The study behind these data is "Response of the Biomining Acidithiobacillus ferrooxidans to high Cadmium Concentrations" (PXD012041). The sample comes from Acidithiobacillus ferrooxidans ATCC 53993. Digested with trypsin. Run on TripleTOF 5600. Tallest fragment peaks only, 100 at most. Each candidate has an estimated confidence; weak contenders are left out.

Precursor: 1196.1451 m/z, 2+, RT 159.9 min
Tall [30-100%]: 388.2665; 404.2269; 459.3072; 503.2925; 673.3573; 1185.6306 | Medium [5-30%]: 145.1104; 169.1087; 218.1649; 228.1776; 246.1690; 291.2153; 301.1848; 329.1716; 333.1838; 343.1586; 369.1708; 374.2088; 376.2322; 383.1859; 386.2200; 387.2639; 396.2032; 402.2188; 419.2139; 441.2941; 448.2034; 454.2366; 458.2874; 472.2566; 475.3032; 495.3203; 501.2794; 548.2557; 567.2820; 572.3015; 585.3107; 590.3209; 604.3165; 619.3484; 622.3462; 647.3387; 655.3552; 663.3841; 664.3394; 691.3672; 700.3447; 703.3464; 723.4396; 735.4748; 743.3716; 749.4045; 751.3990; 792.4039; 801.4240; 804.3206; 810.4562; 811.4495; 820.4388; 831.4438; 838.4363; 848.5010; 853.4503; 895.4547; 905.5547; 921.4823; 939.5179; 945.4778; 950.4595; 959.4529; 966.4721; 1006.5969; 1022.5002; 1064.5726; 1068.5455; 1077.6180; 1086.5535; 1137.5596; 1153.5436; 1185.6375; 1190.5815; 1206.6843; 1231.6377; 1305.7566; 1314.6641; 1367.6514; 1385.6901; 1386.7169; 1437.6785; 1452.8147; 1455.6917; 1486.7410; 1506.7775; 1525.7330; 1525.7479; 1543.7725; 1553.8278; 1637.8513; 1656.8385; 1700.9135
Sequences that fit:
1. [iTRAQ4plex]-TSAVSTFTFVEATGLLYAPK[iTRAQ4plex]: high, 99%
Mods: an iTRAQ 4-plex tag on the N-terminus and an iTRAQ 4-plex tag on K20; Chemical formula: C106[13C]6H175N23[15N]2O32; Calculated monoisotopic mass: 2390.2977 Da; Error: -9.2 ppm; Matched intensity: 58%; Backbone bonds with an ion: 17 of 19; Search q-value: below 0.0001; From protein: Probable inorganic carbon transporter subunit DabA (dabA, B5ERS0); Protein's organism: Acidithiobacillus ferrooxidans; Neutral mass: 2390.276 Da; Order not shown by the fragments: T1-S2, L16-Y17
Ions assigned: 145.1104 [tag ion], 218.1649 [a1], 291.2153 [y1], 333.1838 [b2], 376.2322 [a3], 386.2200 [b3-18], 388.2665 [y2], 404.2269 [b3], 441.2941 [y3-18], 459.3072 [y3], 503.2925 [b4], 590.3209 [b5], 673.3573 [b6-18], 691.3672 [b6], 820.4388 [b7-18], 838.4363 [b7], 905.5547 [y7], 921.4823 [b8-18], 1006.5969 [y8], 1064.5726 [y19-18^2+], 1068.5455 [b9-18], 1086.5535 [b9], 1185.6306 [b10], 1206.6843 [y10], 1305.7566 [y11], 1314.6641 [b11], 1385.6901 [b12], 1452.8147 [y12], 1486.7410 [b13], 1525.7479 [b14-18], 1543.7725 [b14], 1656.8385 [b15], 1700.9135 [y14]